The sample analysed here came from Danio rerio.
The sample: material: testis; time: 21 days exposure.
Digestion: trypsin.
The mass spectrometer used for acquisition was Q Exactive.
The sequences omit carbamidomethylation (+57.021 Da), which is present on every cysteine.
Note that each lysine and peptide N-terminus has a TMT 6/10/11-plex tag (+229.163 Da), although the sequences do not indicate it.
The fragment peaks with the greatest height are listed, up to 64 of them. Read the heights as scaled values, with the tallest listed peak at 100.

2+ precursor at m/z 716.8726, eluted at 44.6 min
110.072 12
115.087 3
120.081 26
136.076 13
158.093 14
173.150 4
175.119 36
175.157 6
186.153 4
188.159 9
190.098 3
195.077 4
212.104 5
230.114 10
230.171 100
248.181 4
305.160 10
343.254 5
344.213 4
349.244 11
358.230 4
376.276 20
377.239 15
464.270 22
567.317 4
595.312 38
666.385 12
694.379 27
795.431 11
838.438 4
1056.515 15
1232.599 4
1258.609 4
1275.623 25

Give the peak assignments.
175.119 y1 +R, 838.438 y7, 1056.515 y9 +SM, 377.239 b1 +F, 464.270 b2 +S, 595.312 b3 +M, 694.379 b4 +V, 795.431 b5 +T, 158.093 y1-NH3, 305.160 y2-NH3, 349.244 a1, 567.317 a3, 666.385 a4, 212.104 TQ-H2O internal, 230.114 TQ internal, 120.081 F immonium, 230.171 tag ion

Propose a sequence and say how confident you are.
FSMVTQTSFR
Estimated confidence: high, 99%

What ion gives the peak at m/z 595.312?
m/z 595.312 represents b3, namely the first 3 residues (FSM), charge 1+.